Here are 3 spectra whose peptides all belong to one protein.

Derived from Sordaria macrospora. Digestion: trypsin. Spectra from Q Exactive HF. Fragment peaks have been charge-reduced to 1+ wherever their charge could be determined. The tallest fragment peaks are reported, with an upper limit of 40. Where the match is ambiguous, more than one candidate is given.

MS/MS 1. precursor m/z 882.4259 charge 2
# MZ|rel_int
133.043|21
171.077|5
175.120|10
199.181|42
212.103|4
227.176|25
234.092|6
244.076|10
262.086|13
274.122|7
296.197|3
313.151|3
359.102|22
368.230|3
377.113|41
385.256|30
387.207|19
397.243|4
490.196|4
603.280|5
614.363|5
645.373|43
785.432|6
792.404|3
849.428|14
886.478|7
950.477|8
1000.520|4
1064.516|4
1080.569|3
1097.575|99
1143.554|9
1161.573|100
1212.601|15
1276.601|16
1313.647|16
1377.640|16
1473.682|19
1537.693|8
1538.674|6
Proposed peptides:
#1 IIC(cam)TDPNTGM(ox)PYPLR [99%]
Assignments: 1161.573 = y10 | 1097.575 = y10-CH4SO | 645.373 = y5 | 199.181 = a2 | 377.113 = internal C(cam)TD | 385.256 = y3 | 227.176 = b2 | 359.102 = internal C(cam)TD-H2O | 133.043 = Imm-C(cam) | 387.207 = b3 | 1473.682 = y13-CH4SO | 1313.647 = y12-CH4SO | 1276.601 = y11 | 1377.640 = y12 | 1212.601 = y11-CH4SO | 849.428 = y7 | 262.086 = internal C(cam)T | 175.120 = y1 | 244.076 = internal C(cam)T-H2O | 1143.554 = y10-H2O | 950.477 = y8 | 886.478 = y8-CH4SO | 274.122 = internal IC(cam) | 785.432 = y7-CH4SO | 234.092 = internal C(cam)T-CO | 603.280 = b5 | 1064.516 = y9 | 212.103 = internal PN | 490.196 = internal IC(cam)TD | 1000.520 = y9-CH4SO | 792.404 = y6 | 368.230 = y3-NH3 | 313.151 = internal PNT

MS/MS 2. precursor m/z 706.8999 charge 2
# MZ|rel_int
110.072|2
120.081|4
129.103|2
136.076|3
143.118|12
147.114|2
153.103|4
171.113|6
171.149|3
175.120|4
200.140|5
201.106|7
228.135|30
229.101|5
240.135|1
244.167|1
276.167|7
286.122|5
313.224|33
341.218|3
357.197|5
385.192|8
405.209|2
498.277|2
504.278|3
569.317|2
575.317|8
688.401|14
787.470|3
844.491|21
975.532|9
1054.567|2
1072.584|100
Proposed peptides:
#1 LGGIPMGVIAVETR [99%]
Assignments: 1072.584 = y10 | 313.224 = a4 | 228.135 = b3 | 844.491 = y8 | 688.401 = y6 | 143.118 = a2 | 975.532 = y9 | 575.317 = y5 | 385.192 = internal PMGV | 201.106 = internal PM-CO | 276.167 = y2 | 171.113 = b2 | 200.140 = a3 | 286.122 = internal PMG | 229.101 = internal PM | 153.103 = b2-H2O | 175.120 = y1 | 341.218 = b4 | 787.470 = y7 | 504.278 = y4 | 1054.567 = y10-H2O | 405.209 = y3 | 569.317 = b6 | 498.277 = internal PMGVI

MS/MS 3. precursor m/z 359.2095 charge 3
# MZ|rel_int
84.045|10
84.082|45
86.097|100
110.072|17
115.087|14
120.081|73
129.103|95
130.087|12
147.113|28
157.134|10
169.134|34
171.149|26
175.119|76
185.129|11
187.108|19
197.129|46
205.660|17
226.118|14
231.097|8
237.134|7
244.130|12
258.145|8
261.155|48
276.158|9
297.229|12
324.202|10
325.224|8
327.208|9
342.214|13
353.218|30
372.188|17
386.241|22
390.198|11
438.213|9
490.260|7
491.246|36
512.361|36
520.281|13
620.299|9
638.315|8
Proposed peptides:
#1 IKPVFTENK [99%]
Assignments: 86.097 = Imm-L/I | 129.103 = y1-H2O | 120.081 = Imm-F | 261.155 = y2 | 84.082 = Imm-K-NH3 | 491.246 = y4 | 147.113 = y1 | 372.188 = y3-H2O | 130.087 = y1-NH3 | 244.130 = y2-NH3 | 390.198 = y3 | 84.045 = Imm-E-H2O | 620.299 = y5-H2O | 325.224 = internal KPV | 638.315 = y5

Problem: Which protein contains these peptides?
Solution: Biotin carboxylase (SMACR_09567, A0A8S8ZG96).